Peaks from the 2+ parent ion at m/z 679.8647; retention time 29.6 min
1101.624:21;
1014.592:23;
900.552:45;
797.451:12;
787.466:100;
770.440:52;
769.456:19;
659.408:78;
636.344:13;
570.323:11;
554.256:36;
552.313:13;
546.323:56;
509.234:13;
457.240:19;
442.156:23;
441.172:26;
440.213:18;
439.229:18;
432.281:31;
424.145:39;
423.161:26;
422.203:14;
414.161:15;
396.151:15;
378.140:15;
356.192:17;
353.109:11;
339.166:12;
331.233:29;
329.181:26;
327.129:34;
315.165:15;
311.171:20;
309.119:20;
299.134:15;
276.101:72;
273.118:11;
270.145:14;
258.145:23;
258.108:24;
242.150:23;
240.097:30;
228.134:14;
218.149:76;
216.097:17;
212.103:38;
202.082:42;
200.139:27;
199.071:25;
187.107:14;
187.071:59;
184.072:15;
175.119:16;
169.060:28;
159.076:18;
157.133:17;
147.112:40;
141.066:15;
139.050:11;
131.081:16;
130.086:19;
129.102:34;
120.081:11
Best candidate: EGASNIQLNTIAK 99%
Precursor mass error: -3.9 ppm | Intensity explained: 68% | Backbone bonds with an ion: 11 of 12 | Protein: Short/branched chain specific acyl-CoA dehydrogenase, mitochondrial (ACADSB, P45954)
Fragment assignments:
1101.624:21 = y10;
1014.592:23 = y9;
900.552:45 = y8;
797.451:12 = none;
787.466:100 = y7;
770.440:52 = y7-NH3;
769.456:19 = y7-H2O;
659.408:78 = y6;
636.344:13 = none;
570.323:11 = none;
554.256:36 = b6-H2O;
552.313:13 = none;
546.323:56 = y5;
509.234:13 = none;
457.240:19 = internal QLNT;
442.156:23 = b5-NH3;
441.172:26 = b5-H2O;
440.213:18 = none;
439.229:18 = none;
432.281:31 = y4;
424.145:39 = none;
423.161:26 = none;
422.203:14 = none;
414.161:15 = none;
396.151:15 = none;
378.140:15 = none;
356.192:17 = internal NIQ;
353.109:11 = none;
339.166:12 = none;
331.233:29 = y3;
329.181:26 = internal LNT;
327.129:34 = b4-H2O;
315.165:15 = internal SNI;
311.171:20 = internal LNT-H2O;
309.119:20 = none;
299.134:15 = none;
276.101:72 = none;
273.118:11 = internal ASN;
270.145:14 = none;
258.145:23 = none;
258.108:24 = b3;
242.150:23 = internal IQ;
240.097:30 = b3-H2O;
228.134:14 = internal NI;
218.149:76 = y2;
216.097:17 = internal NT;
212.103:38 = none;
202.082:42 = internal SN;
200.139:27 = y2-H2O;
199.071:25 = none;
187.107:14 = none;
187.071:59 = b2;
184.072:15 = internal SN-H2O;
175.119:16 = none;
169.060:28 = b2-H2O;
159.076:18 = a2;
157.133:17 = none;
147.112:40 = y1;
141.066:15 = none;
139.050:11 = none;
131.081:16 = none;
130.086:19 = y1-NH3;
129.102:34 = y1-H2O;
120.081:11 = none

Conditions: Sample from Homo sapiens. Recorded for this sample: clinical group: histologically normal; time: adult; material: liver; extract: basic reversed-phase peptide fractionation; method: basic reversed-phase fractionation, LTQ Orbitrap Velos; fraction: 15. Fragmented by HCD.